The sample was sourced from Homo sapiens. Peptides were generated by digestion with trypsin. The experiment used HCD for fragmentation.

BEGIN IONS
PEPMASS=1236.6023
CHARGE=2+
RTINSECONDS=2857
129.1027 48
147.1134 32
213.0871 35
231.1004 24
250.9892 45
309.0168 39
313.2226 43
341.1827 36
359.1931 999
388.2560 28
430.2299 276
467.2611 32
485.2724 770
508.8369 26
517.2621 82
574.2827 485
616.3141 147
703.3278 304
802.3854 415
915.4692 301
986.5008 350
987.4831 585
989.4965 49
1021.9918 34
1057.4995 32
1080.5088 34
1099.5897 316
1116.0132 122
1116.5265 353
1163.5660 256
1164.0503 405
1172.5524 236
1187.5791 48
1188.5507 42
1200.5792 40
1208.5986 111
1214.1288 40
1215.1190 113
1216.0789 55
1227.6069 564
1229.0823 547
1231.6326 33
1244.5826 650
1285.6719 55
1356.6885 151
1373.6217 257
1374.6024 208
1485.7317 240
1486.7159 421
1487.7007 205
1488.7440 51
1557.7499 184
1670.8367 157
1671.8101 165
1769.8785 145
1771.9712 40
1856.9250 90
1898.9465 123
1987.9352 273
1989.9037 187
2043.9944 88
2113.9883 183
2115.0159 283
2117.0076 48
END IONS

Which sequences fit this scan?
KLAGDMGELALEGAEGQVEGSAPDK
P(correct): 0.99

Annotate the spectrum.
129.1027 [y1-H2O], 147.1134 [y1], 213.0871 [internal PD], 313.2226 [b3], 341.1827 [y3-H2O], 359.1931 [y3], 430.2299 [y4], 467.2611 [b5-H2O], 485.2724 [b5], 517.2621 [y5], 574.2827 [y6], 616.3141 [b6], 703.3278 [y7], 802.3854 [b8], 915.4692 [b9], 986.5008 [b10], 987.4831 [y10], 1021.9918 [b21++], 1057.4995 [b22++], 1080.5088 [y22++], 1099.5897 [b11], 1116.0132 [y23++], 1116.5265 [y11], 1163.5660 [b24++], 1164.0503 [y24-NH3++], 1172.5524 [y24++], 1227.6069 [precursor-H2O++], 1244.5826 [y13], 1356.6885 [b14], 1373.6217 [y14], 1485.7317 [b15], 1486.7159 [y15], 1557.7499 [y16], 1670.8367 [b17], 1769.8785 [b18], 1898.9465 [b19], 1987.9352 [y20], 2113.9883 [b22]